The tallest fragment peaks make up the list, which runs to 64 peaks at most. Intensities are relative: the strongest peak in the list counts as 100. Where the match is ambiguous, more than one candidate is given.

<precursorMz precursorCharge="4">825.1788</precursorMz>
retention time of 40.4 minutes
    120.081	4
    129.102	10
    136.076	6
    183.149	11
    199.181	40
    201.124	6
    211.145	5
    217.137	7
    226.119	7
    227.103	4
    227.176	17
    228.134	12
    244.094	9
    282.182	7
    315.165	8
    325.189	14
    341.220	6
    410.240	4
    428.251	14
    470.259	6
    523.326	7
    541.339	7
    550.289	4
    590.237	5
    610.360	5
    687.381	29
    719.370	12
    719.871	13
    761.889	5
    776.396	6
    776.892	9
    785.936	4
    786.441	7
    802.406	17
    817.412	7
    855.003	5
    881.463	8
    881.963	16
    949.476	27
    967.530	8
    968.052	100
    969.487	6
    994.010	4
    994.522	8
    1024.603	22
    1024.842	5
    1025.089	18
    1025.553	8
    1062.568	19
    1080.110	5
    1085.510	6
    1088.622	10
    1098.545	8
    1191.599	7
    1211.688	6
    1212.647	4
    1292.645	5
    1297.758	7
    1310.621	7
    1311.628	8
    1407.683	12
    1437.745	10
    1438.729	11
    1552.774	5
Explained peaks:
y4: 523.326
y5: 610.360
y9: 1098.545
y12: 1437.745
y12^2+: 719.370
y13^2+: 776.396
y15^2+: 881.463
y17^2+: 994.010
b2: 227.176
b3: 341.220
b4: 470.259
b14^2+: 817.412
y1-H2O: 129.102
a2: 199.181
internal SNL: 315.165
internal PIN: 325.189
Imm-F: 120.081
Imm-Y: 136.076
y12^2+ isotope: 719.871
y13^2+ isotope: 776.892
y15^2+ isotope: 881.963
Suggested sequence: LLNEVSNLHQYPQPINPELMDEISKFTK, uncertain; else LINEVSNLHQYPQPINPELMDEISKFTK, uncertain
The I/L forms fit the peaks equally well.

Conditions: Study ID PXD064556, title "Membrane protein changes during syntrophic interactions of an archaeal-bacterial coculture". The study covers Nitratidesulfovibrio vulgaris str. Hildenborough and Methanococcus maripaludis S2. Recorded for this sample: treatment: monoculture; material: whole cells; medium: CCMA medium, anaerobic, 37 °C; time: stationary phase. The digestion used trypsin. Spectra were acquired by HCD fragmentation; the instrument was Orbitrap Exploris 480.